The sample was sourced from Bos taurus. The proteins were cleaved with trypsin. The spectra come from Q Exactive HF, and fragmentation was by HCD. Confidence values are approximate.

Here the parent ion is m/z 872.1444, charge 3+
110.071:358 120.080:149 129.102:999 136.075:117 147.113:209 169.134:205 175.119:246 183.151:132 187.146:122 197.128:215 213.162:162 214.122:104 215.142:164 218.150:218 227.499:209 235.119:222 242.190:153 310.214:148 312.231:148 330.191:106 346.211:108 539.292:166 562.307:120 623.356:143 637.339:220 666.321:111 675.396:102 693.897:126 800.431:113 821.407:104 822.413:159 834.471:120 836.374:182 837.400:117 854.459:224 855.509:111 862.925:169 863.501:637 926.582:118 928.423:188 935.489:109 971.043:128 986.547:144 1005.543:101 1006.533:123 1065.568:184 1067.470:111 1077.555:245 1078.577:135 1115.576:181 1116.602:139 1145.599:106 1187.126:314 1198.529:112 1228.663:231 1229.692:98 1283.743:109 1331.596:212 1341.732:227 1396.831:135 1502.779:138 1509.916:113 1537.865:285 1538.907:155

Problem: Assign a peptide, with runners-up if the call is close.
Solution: IKGWVNQNHPVLLEDPVLC[+57.0215]AIAK
Chance of being right: 99%
Alternative assignments: none found

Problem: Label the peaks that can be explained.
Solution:
* 147.113 = y1
* 218.150 = y2
* 562.307 = y5
* 675.396 = y6
* 986.547 = y9
* 1115.576 = y10
* 1228.663 = y11
* 1341.732 = y12
* 1537.865 = y14
* 1065.568 = y19^2+
* 1187.126 = y21^2+
* 242.190 = b2
* 1077.555 = b9
* 539.292 = b9^2+
* 637.339 = b11^2+
* 693.897 = b12^2+
* 129.102 = y1-H2O
* 310.214 = int PVL
* 110.071 = immonium H

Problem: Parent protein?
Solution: NADP-dependent oxidoreductase domain-containing protein (LOC132342088, A0AAA9SK09), residues 224 to 246; number of other genes with the same peptide: 1.

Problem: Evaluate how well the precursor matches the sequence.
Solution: By calculation the m/z is 872.1440, which means an error of +0.5 ppm.

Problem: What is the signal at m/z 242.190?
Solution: The peak at m/z 242.190 is assigned to b2, which represents the first 2 residues (IK), charge 1+.

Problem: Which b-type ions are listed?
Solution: b2, b9, b11 and b12.